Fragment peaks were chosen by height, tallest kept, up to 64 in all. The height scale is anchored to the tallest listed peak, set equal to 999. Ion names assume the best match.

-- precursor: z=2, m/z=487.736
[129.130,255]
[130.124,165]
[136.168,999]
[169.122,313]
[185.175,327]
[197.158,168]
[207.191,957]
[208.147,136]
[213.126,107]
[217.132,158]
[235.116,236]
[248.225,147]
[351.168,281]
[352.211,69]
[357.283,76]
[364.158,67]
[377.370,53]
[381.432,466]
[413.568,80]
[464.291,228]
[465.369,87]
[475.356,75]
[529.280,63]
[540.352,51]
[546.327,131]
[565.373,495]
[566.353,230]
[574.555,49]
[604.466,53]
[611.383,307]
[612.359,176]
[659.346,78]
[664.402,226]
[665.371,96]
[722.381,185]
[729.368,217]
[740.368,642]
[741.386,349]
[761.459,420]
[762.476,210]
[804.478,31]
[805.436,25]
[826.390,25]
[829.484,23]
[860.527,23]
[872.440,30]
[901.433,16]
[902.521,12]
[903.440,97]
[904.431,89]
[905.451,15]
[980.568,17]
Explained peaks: 351.168 [y3 +CTK]; 740.368 [y6 +EFL]; 903.440 [y7 +Y]; 235.116 [b2 +AY]; 364.158 [b3 +E]; 722.381 [y6-H2O]; 904.431 [y7 iso1]
Sequence: AYEFLCTK (confidence 99%)
Modifications: none; Monoisotopic mass: 973.4579 Da; Measured neutral mass: 973.457 Da

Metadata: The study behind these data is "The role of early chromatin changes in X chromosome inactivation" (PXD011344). This one is from Mus musculus. Recorded for this sample: strain: TX1072 female embryonic stem cell line or derived clone; material: embryonic stem cell nuclear extract; extract: anti-FLAG immunoprecipitation, on-bead digest. Proteins were digested with trypsin. Instrument and fragmentation method: Orbitrap Fusion, HCD.